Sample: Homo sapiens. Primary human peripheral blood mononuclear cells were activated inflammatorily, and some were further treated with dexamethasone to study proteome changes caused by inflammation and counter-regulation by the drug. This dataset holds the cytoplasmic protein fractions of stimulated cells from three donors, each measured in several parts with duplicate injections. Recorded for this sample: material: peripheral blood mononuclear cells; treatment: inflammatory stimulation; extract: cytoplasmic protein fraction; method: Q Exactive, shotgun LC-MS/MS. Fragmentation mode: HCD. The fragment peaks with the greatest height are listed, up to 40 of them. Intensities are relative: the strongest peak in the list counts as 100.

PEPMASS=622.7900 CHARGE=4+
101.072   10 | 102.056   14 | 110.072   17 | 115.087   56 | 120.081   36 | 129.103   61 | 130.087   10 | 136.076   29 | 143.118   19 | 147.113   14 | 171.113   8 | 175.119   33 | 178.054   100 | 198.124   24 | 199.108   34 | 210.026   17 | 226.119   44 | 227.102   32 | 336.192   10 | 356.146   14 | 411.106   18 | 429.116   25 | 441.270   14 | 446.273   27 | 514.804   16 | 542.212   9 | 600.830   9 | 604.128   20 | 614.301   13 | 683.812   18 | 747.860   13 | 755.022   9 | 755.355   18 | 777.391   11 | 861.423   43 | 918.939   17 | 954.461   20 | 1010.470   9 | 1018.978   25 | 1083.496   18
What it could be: {"PQPEEADGGLKSWRESC(+57.02)DSALR": "probable"}
PTMs: carbamidomethylation on C17; Elemental formula: C103H162N32O38S; Theoretical neutral mass: 2487.1449 Da; Explained intensity: 39%; Bonds covered: 10 of 21; Protein match: F-actin-capping protein subunit alpha-1 (CAPZA1, P52907); Species: Homo sapiens; Neutral mass: 2487.131 Da
Fragment ions:
226.119,b2
861.423,y15++
175.119,y1
446.273,y4
1018.978,y18++
198.124,a2
954.461,y17++
1083.496,y19++
755.355,y20+++ 13C
683.812,y11++
918.939,y16++
356.146,internal PEE
102.056,imm. E
747.860,y12++
101.072,imm. Q
542.212,internal PEEAD
755.022,y20+++
1010.470,y18-NH3++